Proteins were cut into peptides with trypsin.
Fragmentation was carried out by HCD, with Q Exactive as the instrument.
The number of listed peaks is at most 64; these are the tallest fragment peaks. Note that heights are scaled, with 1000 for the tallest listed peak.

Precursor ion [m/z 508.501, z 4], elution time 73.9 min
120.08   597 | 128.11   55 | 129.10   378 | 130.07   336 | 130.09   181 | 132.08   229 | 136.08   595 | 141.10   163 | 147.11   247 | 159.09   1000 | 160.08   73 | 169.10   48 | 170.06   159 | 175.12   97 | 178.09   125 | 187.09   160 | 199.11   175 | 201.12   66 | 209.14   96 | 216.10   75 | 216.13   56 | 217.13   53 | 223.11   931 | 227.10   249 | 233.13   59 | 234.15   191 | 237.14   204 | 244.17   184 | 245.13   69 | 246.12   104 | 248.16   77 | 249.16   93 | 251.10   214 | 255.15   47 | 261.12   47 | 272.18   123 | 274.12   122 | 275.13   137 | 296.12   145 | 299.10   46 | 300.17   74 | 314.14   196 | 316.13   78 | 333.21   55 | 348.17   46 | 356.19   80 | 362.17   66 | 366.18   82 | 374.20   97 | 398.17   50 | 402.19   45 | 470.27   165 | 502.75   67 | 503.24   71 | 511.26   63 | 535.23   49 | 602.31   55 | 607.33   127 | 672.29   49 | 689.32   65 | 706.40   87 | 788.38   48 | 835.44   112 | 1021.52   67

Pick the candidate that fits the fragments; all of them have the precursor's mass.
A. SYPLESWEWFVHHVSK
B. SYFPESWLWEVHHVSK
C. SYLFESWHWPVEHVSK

Answer: B

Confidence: 99%
Annotated peaks:
120.08 F immonium
129.10 y1-H2O
130.09 y1-NH3
136.08 Y immonium
147.11 y1
159.09 W immonium
199.11 int PE-CO
209.14 int VH-CO
216.13 y2-H2O
217.13 int FP-CO
223.11 a2
227.10 int PE
234.15 y2
237.14 int VH
245.13 int FP
246.12 int SW-CO
251.10 b2
272.18 int WL-CO
274.12 int SW
275.13 int HH
296.12 int PES-H2O
300.17 int WL
314.14 int PES
316.13 int WE
333.21 y3
348.17 int EVH-H2O
366.18 int EVH
398.17 b3
470.27 y4
502.75 y8-NH3^2+
503.24 int EVHH
511.26 y8^2+
607.33 y5
706.40 y6
835.44 y7
1021.52 y8